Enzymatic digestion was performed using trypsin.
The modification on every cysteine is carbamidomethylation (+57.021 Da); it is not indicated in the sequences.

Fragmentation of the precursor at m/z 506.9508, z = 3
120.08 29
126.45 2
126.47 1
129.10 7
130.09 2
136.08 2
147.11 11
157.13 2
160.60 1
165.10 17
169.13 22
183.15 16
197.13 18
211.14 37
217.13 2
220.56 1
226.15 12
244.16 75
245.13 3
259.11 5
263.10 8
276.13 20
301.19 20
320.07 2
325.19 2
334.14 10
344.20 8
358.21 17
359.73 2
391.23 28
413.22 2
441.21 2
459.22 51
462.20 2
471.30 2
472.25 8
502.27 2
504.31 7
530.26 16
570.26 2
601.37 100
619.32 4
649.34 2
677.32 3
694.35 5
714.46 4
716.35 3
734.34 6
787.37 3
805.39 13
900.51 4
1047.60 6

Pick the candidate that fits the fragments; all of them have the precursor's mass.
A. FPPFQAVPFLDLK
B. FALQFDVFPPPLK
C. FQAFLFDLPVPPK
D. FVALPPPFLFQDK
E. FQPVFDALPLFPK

FQPVFDALPLFPK, listed as E.

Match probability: 0.99
Assignments: {"129.10": "y_1-H2O", "130.09": "y_1-NH3", "147.11": "y_1", "169.13": "internal-PV-CO", "183.15": "internal-LP-CO", "197.13": "internal-PV", "211.14": "internal-LP", "217.13": "internal-FP-CO", "226.15": "y_2-H2O", "244.16": "y_2", "245.13": "internal-FP", "259.11": "b_2-NH3", "263.10": "internal-FD", "276.13": "b_2", "301.19": "y_5^2", "325.19": "internal-QPV", "334.14": "internal-FDA", "344.20": "internal-PVF", "358.21": "internal-PLF", "391.23": "y_3", "459.22": "internal-PVFD", "471.30": "internal-LPLF", "472.25": "b_4", "504.31": "y_4", "530.26": "internal-PVFDA", "601.37": "y_5", "619.32": "b_5", "714.46": "y_6", "716.35": "b_6-H2O", "734.34": "b_6", "787.37": "b_7-H2O", "805.39": "b_7", "900.51": "y_8", "1047.60": "y_9"}